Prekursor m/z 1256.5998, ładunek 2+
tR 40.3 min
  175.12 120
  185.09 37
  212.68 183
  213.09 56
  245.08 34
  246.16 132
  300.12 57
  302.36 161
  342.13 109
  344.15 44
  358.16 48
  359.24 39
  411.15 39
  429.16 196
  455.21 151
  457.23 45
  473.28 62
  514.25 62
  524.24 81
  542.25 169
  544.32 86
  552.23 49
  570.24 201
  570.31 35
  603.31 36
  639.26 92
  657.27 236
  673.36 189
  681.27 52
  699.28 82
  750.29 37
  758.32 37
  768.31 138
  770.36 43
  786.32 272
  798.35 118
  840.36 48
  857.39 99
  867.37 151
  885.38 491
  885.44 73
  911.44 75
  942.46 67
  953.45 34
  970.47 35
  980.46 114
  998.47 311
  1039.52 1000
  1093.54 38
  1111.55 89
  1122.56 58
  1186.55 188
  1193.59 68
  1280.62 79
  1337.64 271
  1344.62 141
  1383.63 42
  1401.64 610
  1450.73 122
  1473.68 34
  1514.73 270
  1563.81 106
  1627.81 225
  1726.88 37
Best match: SPDELDEVIIGSAM[+15.9949]PGPDEANIAR
Assignment confidence: confident
Modifications: oxidation on M14
Formula: C105H170N28O41S
Monoisotopic mass: 2511.1799 Da
Mass error: +2.0 ppm
Bonds covered: 20 of 23
Ions assigned: y1 at 175.12 | b2 at 185.09 | int PD at 213.09 | int DE at 245.08 | y2 at 246.16 | b3 at 300.12 | int PDE at 342.13 | int DEV at 344.15 | int DEL at 358.16 | y3 at 359.24 | b4-H2O at 411.15 | b4 at 429.16 | int PDEL at 455.21 | int LDEV at 457.23 | y4 at 473.28 | a5 at 514.25 | b5-H2O at 524.24 | b5 at 542.25 | y5 at 544.32 | int PDELD at 570.24 | b6-H2O at 639.26 | b6 at 657.27 | y6 at 673.36 | int PDELDE at 699.28 | a7 at 758.32 | b7-H2O at 768.31 | b7 at 786.32 | a8 at 857.39 | b8-H2O at 867.37 | b8 at 885.38 | y8 at 885.44 | y9 at 942.46 | a9 at 970.47 | b9-H2O at 980.46 | b9 at 998.47 | y10 at 1039.52 | b10-H2O at 1093.54 | b10 at 1111.55 | y11-CH4SO at 1122.56 | y11 at 1186.55 | y12-CH4SO at 1193.59 | y13-CH4SO at 1280.62 | y14-CH4SO at 1337.64 | y13 at 1344.62 | y14-H2O at 1383.63 | y14 at 1401.64 | y15-CH4SO at 1450.73 | b14 at 1473.68 | y15 at 1514.73 | y16-CH4SO at 1563.81 | y16 at 1627.81 | y17 at 1726.88

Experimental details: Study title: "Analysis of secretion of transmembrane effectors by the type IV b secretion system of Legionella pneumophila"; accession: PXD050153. In terms of species, the sample is from Legionella pneumophila. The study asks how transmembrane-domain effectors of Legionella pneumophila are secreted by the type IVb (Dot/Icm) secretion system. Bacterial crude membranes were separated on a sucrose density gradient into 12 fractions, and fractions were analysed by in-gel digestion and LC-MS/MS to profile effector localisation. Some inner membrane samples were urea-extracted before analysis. The sample was digested using trypsin. Instrument: Q Exactive, HCD.